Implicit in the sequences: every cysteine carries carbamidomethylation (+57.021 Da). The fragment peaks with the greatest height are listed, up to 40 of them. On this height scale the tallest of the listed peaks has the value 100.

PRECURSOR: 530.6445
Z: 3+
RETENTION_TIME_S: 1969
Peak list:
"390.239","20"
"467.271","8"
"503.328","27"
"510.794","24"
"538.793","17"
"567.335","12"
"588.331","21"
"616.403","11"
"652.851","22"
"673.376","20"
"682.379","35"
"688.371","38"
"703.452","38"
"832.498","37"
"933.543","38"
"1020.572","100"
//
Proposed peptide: LIETLSTESILSKR (very high)
Molecular formula: C69H124N18O24
Matched intensity: 79%
Bonds covered: 9 of 13
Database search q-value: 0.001
Measured neutral mass: 1588.912 Da
Ions assigned: y3 +SKR at 390.239 | y4 +L at 503.328 | y5 +I at 616.403 | y6 +S at 703.452 | y7 +E at 832.498 | y8 +T at 933.543 | y8^2 at 467.271 | y9 +S at 1020.572 | y9^2 at 510.794 | y10^2 +L at 567.335 | y12^2 +ET at 682.379 | y12-18^2 at 673.376

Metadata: Origin (species): Arabidopsis thaliana. Sample conditions: strain: Col-0; time: 2.5 weeks growth; medium: soil, 16 hour photoperiod. Digestion of the proteins employed trypsin. Analysis was carried out on Q Exactive.